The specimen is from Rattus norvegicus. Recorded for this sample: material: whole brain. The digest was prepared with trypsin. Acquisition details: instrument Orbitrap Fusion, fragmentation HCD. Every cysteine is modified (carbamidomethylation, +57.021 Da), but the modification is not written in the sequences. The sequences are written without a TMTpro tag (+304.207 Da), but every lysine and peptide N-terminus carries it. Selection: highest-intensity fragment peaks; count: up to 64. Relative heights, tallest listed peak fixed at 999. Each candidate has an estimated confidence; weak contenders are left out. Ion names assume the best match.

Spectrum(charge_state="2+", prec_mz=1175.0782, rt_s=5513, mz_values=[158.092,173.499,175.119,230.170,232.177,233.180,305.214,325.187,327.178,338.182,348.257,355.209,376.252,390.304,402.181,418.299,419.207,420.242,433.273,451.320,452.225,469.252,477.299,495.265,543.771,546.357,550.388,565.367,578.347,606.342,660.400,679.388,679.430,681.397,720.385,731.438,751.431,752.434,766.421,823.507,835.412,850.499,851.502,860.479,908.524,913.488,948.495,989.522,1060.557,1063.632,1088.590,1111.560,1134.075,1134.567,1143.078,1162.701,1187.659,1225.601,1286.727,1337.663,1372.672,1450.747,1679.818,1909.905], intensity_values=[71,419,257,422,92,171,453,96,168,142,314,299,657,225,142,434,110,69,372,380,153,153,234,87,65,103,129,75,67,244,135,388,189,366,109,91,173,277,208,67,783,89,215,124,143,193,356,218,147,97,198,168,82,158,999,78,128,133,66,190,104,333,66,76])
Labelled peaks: y1 = 175.119, y3 = 419.207, b1 = 376.252, b2 = 477.299, b3 = 606.342, b4 = 720.385, b5 = 835.412, b6 = 948.495, b7 = 1111.560, b8 = 1225.601, b9 = 1372.672, y1-NH3 = 158.092, y3-CH4SO = 355.209, y3-NH3 = 402.181, y4-CH4SO = 469.252, y6-CH4SO = 679.388, y7-CH4SO = 766.421, y8-CH4SO = 913.488, y9-CH4SO = 1060.557, y11-CH4SO = 1337.663, y12-CH4SO = 1450.747, y14-CH4SO = 1679.818, y16-CH4SO = 1909.905, a1 = 348.257, a3 = 578.347, parent-CH4SO++ = 1143.078, internal PLN = 325.187, intact tag = 305.214
Peptide candidates:
1. ATENDIYNFFSPLNPM(ox)R	near certain
Modified residues: oxidation on M16; Formula: C99[13C]7H158N24[15N]2O32S; Calculated monoisotopic mass: 2348.1432 Da; Error: -0.6 ppm; Matched intensity: 53%; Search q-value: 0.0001; Source protein: Heterogeneous nuclear ribonucleoprotein H2 (Hnrnph2, Q6AY09); Species: Rattus norvegicus; Measured neutral mass: 2348.142 Da